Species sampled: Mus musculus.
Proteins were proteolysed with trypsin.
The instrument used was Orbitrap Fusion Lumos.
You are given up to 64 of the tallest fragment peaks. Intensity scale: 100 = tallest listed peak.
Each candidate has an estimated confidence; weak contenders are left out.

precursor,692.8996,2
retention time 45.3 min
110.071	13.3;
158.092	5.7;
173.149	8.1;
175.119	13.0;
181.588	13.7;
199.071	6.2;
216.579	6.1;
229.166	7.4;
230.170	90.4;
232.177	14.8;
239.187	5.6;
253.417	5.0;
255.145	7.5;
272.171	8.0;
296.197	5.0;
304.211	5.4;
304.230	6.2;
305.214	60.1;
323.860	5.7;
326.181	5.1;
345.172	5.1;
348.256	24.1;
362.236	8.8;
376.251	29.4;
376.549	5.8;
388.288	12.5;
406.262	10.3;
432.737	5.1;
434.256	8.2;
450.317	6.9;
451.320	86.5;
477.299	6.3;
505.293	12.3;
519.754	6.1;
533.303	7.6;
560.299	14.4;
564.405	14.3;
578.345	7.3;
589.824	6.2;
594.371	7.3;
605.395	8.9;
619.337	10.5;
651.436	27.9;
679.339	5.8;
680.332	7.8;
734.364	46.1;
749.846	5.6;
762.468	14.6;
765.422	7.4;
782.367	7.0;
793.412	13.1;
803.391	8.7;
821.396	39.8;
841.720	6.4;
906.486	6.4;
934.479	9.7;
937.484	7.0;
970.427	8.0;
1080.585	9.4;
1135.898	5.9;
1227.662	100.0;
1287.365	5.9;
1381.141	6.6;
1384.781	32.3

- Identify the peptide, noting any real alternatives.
  [TMTpro]-AENDSIK[TMTpro] - confident

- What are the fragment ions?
  451.320 is y_1+, 564.405 is y_2+, 651.436 is y_3+, 376.251 is b_1+, 505.293 is b_2+, 619.337 is b_3+, 734.364 is b_4+, 821.396 is b_5+, 934.479 is b_6+, 803.391 is b_5-H2O+, 348.256 is a_1+, 477.299 is a_2+, 906.486 is a_6+, 305.214 is tag ion

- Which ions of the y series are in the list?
  y1, y2 and y3.

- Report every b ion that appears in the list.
  b1, b2, b3, b4, b5 and b6.